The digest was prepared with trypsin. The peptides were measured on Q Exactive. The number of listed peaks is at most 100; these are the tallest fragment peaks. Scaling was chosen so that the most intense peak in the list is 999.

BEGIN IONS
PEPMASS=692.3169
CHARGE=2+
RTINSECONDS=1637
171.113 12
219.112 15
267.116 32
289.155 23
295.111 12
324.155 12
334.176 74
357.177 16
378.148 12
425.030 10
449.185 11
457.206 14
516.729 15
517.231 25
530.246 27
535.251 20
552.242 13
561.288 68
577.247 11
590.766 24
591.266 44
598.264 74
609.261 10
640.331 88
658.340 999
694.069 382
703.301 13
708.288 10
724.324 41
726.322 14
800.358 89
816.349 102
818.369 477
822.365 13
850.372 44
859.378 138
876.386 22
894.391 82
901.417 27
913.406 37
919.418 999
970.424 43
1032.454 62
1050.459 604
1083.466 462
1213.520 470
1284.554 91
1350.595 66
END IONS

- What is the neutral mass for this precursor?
  The calculation (m/z − 1.00728) × 2 returns 1382.619 Da.

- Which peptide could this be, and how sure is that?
  VAYMTC[Carbamidomethyl]PPESTK
Chance of being right: 99%

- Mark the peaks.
  171.113 → b2
267.116 → int YM-CO
295.111 → int YM
324.155 → int PPE
334.176 → b3
516.729 → y9-H2O++
561.288 → y5
598.264 → y10-H2O++
640.331 → y6-H2O
658.340 → y6
708.288 → b6-H2O
800.358 → y7-H2O
818.369 → y7
919.418 → y8
1032.454 → y9-H2O
1050.459 → y9
1213.520 → y10
1284.554 → y11

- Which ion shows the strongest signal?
  It is y6 at m/z 658.340: the last 6 residues (PPESTK), charge 1+.

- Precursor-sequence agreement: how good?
  Error in ppm: -1.3 (calculated m/z 692.3178).

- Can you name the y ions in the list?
  y5, y6, y7, y8, y9, y10 and y11.